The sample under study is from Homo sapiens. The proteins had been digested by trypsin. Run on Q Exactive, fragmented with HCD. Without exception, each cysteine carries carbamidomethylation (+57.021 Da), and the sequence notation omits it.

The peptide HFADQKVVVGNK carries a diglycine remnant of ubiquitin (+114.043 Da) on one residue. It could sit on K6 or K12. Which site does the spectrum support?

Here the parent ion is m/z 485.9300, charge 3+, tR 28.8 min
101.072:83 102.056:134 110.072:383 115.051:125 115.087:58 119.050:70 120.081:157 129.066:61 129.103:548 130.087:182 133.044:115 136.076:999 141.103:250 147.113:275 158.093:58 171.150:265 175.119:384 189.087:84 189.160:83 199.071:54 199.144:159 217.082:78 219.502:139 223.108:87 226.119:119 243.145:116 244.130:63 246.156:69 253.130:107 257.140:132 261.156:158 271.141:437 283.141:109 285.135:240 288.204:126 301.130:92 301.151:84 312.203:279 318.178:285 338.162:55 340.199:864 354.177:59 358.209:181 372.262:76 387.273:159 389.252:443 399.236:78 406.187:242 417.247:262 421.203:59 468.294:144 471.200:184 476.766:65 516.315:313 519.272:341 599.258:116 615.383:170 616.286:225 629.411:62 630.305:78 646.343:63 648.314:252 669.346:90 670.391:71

Agreement with y1 at 147.113, y3 at 318.178 and y5 at 516.315 is found for K6 but not for K12. K6 bears the modification, and the peptide is HFADQK[+114.0429]VVVGNK.

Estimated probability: 0.99
What each peak is: 129.10 -> y1-H2O; 271.14 -> int(VGN); 110.07 -> imm(H); 516.32 -> y5; 318.18 -> y3; 147.11 -> y1; 417.25 -> y4; 285.14 -> b2; 471.20 -> b4; 130.09 -> y1-NH3; 615.38 -> y6; 261.16 -> y2; 120.08 -> imm(F); 257.14 -> a2; 599.26 -> b5; 243.15 -> y2-H2O; 301.15 -> y3-NH3; 101.07 -> imm(Q); 399.24 -> y4-H2O; 244.13 -> y2-NH3; 421.20 -> b6(2+); 338.16 -> b3-H2O